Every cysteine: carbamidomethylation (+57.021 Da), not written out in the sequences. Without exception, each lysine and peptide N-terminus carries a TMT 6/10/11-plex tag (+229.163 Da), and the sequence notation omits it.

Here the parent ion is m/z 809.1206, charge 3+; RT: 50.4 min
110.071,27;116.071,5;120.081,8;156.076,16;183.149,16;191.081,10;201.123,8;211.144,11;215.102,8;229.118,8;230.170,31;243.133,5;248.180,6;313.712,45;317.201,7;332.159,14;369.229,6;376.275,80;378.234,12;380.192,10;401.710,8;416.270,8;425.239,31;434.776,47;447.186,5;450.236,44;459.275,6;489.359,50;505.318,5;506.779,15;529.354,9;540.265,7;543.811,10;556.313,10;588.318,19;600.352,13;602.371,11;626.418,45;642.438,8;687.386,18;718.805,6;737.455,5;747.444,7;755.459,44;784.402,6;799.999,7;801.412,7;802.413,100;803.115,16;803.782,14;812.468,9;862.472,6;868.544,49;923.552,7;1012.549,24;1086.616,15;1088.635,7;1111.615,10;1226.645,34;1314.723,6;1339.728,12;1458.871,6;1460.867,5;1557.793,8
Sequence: GTAEVDPIVDIW(diox)IEHLK, fairly confident
Modifications: dioxidation on W12; Elemental formula: C105[13C]8H179N23[15N]2O33; Theoretical neutral mass: 2424.3306 Da; Cleavages seen: 13 of 16; Observed mass: 2424.340 Da; Order taken from the database: G1-A3, P7-I8
Explained peaks: Imm-H = 110.071 | PI-28 internal = 183.149 | EV-28 internal = 201.123 | PI internal = 211.144 | VD internal = 215.102 | EV internal = 229.118 | cleaved tag = 230.170 | IE internal = 243.133 | y3(2+) = 313.712 | IW(diox) internal = 332.159 | y4-18(2+) = 369.229 | y1 = 376.275 | y4(2+) = 378.234 | IEH internal = 380.192 | VDPI internal = 425.239 | y5(2+) = 434.776 | DIW(diox) internal = 447.186 | b3 = 459.275 | y2 = 489.359 | y6(2+) = 543.811 | b4 = 588.318 | y7(2+) = 600.352 | y3 = 626.418 | b5 = 687.386 | y4-18 = 737.455 | y4 = 755.459 | b6-18 = 784.402 | b6 = 802.413 | parent-18(3+) = 803.115 | y11(2+) = 812.468 | y5 = 868.544 | b8 = 1012.549 | y6 = 1086.616 | b9 = 1111.615 | b10 = 1226.645 | y8 = 1314.723 | b11 = 1339.728 | b12 = 1557.793

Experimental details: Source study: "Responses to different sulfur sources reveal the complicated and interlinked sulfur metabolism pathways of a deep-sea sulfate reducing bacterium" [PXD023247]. This sample is of Oceanidesulfovibrio marinus origin. The sample: run type: fraction series; strain: CS1; material: cells. The digestion used trypsin. The measurements used Q Exactive Plus as the mass spectrometer and HCD for fragmentation.